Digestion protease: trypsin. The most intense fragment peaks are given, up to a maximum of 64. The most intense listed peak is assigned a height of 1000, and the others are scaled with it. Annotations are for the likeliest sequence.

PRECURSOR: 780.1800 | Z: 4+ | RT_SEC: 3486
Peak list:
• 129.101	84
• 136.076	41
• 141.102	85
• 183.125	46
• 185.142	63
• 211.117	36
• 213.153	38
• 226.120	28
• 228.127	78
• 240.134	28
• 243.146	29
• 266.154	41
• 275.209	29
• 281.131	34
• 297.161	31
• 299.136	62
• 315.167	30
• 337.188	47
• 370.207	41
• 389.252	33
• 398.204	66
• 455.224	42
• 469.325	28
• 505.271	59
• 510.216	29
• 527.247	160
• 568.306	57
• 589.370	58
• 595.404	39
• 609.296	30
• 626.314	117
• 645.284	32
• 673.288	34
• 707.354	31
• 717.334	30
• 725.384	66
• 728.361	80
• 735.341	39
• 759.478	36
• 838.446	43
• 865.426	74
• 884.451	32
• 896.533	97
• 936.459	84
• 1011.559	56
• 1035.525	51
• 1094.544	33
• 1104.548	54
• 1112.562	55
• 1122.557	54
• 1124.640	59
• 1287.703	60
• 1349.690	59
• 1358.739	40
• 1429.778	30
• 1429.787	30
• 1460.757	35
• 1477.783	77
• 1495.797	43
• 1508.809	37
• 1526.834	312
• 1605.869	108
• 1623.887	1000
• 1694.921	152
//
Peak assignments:
275.21: y(2) +KK
389.25: y(3) +N
589.37: y(5) +SL
759.48: y(7) +AV
896.53: y(8) +H
1011.56: y(9) +D
1124.64: y(10) +L
1287.70: y(11) +Y
1358.74: y(12) +A
1429.78: y(13) +A
1526.83: y(14) +P
1623.89: y(15) +P
1694.92: y(16) +A
315.17: b(3) +LNS
884.45: b(9)
1112.56: b(11) +VE
1508.81: y(14)-H2O
1605.87: y(15)-H2O
297.16: b(3)-H2O
455.22: b(5)-H2O
568.31: b(6)-H2O
1094.54: b(11)-H2O
1477.78: b(15)-NH3
240.13: internal PAA
243.15: internal NK
299.14: internal PSN
337.19: internal APPA
398.20: internal PSNV
527.25: internal PSNVE
626.31: internal PSNVEV
136.08: Imm-Y
Proposed sequence: LNSASIPSNVEVVIAPPAAYLDHAVSLNKK - 99%
Mods: none
Formula: C140H229N37O43
Matched intensity: 65%
Precursor neutral mass: 3116.691 Da